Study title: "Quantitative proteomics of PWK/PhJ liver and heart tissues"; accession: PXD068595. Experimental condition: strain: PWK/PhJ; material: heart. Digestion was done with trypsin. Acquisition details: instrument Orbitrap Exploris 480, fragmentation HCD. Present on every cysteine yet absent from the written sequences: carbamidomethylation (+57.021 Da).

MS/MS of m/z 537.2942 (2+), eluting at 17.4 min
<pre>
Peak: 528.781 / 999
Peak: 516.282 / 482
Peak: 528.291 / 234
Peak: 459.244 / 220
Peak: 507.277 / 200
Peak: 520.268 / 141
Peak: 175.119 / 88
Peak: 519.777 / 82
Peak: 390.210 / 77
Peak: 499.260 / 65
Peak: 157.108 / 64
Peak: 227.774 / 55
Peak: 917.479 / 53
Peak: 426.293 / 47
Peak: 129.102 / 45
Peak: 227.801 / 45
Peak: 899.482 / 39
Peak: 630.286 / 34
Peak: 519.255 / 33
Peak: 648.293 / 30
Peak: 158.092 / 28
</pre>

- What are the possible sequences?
  RIREESGAR
Confidence in the match: 0.99

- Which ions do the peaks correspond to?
  157.108 is y1-H2O; 158.092 is y1-NH3; 175.119 is y1; 390.210 is y4; 426.293 is b3; 459.244 is y8^2+; 519.255 is y5; 528.291 is parent-H2O^2+; 528.781 is parent-NH3^2+; 630.286 is y6-H2O; 648.293 is y6; 917.479 is y8